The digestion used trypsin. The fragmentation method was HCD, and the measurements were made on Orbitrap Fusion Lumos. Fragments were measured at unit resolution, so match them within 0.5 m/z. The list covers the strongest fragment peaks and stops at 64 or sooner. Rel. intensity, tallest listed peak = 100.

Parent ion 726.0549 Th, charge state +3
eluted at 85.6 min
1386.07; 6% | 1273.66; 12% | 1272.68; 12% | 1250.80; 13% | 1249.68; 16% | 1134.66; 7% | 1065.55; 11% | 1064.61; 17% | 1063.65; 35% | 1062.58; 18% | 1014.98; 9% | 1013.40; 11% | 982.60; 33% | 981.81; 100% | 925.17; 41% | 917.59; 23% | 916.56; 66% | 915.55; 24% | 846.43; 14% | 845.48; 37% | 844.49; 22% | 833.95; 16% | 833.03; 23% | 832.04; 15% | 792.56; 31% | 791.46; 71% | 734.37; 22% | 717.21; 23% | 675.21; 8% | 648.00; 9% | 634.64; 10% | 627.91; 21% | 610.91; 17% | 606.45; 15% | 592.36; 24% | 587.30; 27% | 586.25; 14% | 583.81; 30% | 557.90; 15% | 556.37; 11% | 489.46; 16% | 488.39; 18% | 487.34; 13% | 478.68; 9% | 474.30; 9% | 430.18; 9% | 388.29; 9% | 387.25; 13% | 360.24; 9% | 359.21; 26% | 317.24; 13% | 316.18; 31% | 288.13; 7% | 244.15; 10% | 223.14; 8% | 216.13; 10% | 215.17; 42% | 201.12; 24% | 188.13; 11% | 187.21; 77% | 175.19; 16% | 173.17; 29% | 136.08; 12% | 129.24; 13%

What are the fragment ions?
| m/z | ion |
|---|---|
| 175.19 | y1 +R |
| 359.21 | y3 +IA |
| 474.30 | y4 +D |
| 587.30 | y5 +L |
| 734.37 | y6 +F |
| 791.46 | y7 +G |
| 488.39 | y9++ +AL |
| 1062.58 | y10 +S |
| 832.04 | y15++ |
| 925.17 | y16++ +W |
| 981.81 | y17++ +L |
| 215.17 | b2 +TI |
| 1013.40 | b8 |
| 557.90 | b9++ +T |
| 1272.68 | b11 +SA |
| 592.36 | b10-H2O++ |
| 627.91 | b11-H2O++ |
| 187.21 | a2 |
| 360.24 | y3 iso1 |
| 792.56 | y7 iso1 |
| 1273.66 | b11 iso1 |

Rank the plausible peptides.
TILWDRNNTSALGFLDIAR
Estimated confidence: confident, 99%

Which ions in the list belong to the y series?
y1, y3, y4, y5, y6, y7, y9, y10, y15, y16 and y17.

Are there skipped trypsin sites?
The count is 1, after R6.

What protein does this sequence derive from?
Capping protein, Arp2/3 and myosin-I linker protein 3 (Carmil3, Q3UFQ8), residues 601 to 619.